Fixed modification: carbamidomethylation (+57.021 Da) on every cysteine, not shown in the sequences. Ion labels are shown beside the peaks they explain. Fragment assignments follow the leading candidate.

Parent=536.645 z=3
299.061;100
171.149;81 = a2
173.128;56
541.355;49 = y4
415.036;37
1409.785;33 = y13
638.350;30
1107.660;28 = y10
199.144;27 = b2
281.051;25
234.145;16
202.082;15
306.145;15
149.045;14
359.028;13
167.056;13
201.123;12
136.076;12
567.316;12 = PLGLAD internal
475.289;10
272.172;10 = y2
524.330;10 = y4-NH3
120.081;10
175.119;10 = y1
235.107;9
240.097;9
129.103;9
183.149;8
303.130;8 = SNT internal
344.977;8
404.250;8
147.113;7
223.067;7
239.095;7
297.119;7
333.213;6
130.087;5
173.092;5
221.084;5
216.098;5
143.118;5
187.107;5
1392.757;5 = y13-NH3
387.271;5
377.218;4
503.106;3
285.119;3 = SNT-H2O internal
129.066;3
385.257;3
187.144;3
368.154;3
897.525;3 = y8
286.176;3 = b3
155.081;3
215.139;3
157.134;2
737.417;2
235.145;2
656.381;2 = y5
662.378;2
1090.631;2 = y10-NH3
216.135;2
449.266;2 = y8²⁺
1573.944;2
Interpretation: VVSNTPLGLADIRPR
Match probability: 0.99
PTMs: none | Elemental formula: C70H122N22O21 | Intensity explained: 35% | Bonds covered: 8 of 14

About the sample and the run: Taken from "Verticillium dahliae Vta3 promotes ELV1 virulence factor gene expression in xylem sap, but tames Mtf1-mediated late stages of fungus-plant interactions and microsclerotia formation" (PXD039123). Biological source: Verticillium dahliae JR2. The sample: strain: JR2; material: mycelium; medium: potato dextrose medium; time: 5 days growth; extract: GFP-Trap pull-down eluate. Enzymatic digestion was performed using trypsin. The spectra were recorded on Q Exactive HF. The software merged each recognised isotope cluster into one peak at charge 1.